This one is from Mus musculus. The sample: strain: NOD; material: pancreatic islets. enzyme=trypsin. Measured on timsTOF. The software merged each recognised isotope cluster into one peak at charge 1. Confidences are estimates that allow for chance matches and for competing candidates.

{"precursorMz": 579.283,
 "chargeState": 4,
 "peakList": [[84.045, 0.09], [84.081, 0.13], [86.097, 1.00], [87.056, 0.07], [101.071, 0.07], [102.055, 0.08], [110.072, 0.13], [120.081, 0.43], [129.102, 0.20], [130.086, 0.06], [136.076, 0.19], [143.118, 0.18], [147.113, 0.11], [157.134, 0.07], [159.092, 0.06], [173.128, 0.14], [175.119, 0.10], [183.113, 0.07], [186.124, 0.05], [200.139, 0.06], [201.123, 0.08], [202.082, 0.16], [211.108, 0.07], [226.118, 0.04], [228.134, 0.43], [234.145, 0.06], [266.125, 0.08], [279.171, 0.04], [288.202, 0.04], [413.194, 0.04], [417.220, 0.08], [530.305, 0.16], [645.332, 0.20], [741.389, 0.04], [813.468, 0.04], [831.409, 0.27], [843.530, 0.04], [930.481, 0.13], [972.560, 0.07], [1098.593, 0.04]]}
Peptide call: [Carbamidomethyl]-AHFSISNSAEDPFIAIHADSK
P(correct): 35%
Alternatives: AH[Carbamidomethyl]FSISNSAEDPFIAIHADSK (5%); anything else (60%)
The peaks do not settle the modification site.
Explained peaks for the leading candidate: 84.045 -> imm. E-H2O, 84.081 -> imm. K-NH3, 86.097 -> imm. L/I, 87.056 -> imm. N, 101.071 -> a1, 102.055 -> imm. E, 110.072 -> imm. H, 120.081 -> imm. F, 129.102 -> y1-H2O, 130.086 -> y1-NH3, 147.113 -> y1, 234.145 -> y2, 266.125 -> b2, 413.194 -> b3, 741.389 -> y7, 1098.593 -> y10